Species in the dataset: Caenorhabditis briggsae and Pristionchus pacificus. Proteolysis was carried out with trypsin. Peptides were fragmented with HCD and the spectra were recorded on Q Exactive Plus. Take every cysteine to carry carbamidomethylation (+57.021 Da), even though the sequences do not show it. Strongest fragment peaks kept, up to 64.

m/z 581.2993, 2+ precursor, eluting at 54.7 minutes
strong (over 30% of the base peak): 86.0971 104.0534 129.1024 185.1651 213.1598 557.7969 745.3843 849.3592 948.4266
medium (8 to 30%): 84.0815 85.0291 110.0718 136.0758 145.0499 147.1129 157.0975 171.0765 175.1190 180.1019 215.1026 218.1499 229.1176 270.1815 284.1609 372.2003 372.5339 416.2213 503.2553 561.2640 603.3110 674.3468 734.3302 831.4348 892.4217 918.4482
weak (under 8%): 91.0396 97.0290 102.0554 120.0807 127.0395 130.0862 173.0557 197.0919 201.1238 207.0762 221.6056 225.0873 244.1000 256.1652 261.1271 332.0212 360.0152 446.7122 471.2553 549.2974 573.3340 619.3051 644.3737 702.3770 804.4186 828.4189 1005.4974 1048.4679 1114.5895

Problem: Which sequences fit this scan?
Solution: {"GVLM[Oxidation]ALNNDAK": 0.99}

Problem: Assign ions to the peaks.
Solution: [(147.11, "y1 +K"), (218.15, "y2 +A"), (561.26, "y5 +NND"), (674.35, "y6 +L"), (745.38, "y7 +A"), (892.42, "y8 +M[Oxidation]"), (446.71, "y8++"), (1005.50, "y9 +L"), (503.26, "y9++"), (157.10, "b2 +GV"), (270.18, "b3 +L"), (130.09, "y1-NH3"), (201.12, "y2-NH3"), (828.42, "y8-CH4SO"), (471.26, "y9-CH4SO++"), (129.10, "a2"), (549.30, "p-CH4SO++"), (84.08, "K-NH3 immonium"), (86.10, "L/I immonium"), (104.05, "M immonium")]

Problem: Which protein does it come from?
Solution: Saccharopine dehydrogenase (NAD(+), L-glutamate-forming) (WBGene00106812, A0A8R1UD23, Pristionchus pacificus), residues 690 to 700.